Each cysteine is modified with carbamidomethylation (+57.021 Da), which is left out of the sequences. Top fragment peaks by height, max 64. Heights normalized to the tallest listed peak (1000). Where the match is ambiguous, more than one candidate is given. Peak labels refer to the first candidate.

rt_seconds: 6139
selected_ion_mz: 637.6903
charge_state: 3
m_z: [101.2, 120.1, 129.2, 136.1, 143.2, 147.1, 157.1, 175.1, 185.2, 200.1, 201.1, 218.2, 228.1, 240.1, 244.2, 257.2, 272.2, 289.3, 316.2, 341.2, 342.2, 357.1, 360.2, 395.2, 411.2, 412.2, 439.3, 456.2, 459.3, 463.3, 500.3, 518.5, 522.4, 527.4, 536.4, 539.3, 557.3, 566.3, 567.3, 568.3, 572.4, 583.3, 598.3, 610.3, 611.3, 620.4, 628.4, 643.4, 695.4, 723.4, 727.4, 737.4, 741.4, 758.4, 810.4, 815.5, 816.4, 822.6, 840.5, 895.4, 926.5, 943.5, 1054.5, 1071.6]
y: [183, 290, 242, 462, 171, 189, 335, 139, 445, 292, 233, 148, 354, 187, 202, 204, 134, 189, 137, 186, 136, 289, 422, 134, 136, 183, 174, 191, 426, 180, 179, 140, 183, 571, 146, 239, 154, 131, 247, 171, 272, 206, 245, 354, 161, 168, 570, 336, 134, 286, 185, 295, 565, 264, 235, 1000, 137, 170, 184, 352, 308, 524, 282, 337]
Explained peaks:
y1+ +K 147.1
y2+ +A 218.2
y3+ +A 289.3
y4+ +A 360.2
y5+ +V 459.3
y6+ +L 572.4
y7+ +A 643.4
y8+ +N[Deamidated] 758.4
y9+ +G 815.5
y10+ +Q 943.5
y11+ +Q 1071.6
y11++ 536.4
b2+ +IA 185.2
b3+ +S 272.2
b5+ +LD 500.3
b6+ +Q 628.4
b7+ +L 741.4
b8+ +V 840.5
y2-H2O+ 200.1
y11-NH3+ 1054.5
b6-H2O+ 610.3
b7-H2O+ 723.4
b8-H2O+ 822.6
a2+ 157.1
a3+ 244.2
y9+ M+1 816.4
Sequences that fit:
  IASLDQLVQQGN[Deamidated]ALVAAAK (almost certain)
Elemental formula: C83H143N23O28
Calculated monoisotopic mass: 1910.0473 Da
Source protein: Putative major capsid protein (SPN3US_0075, G5DEG8)
Location: 6-24
Taxon: Salmonella phage
Precursor neutral mass: 1910.049 Da

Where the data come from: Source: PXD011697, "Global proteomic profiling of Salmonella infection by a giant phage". Sample origin: Salmonella phage SPN3US. Sample details: material: cells; medium: M9CA medium with glucose. The protein sample was treated with trypsin for digestion. MS/MS acquired on Orbitrap Fusion Lumos. Fragment m/z values are accurate only to about 0.5.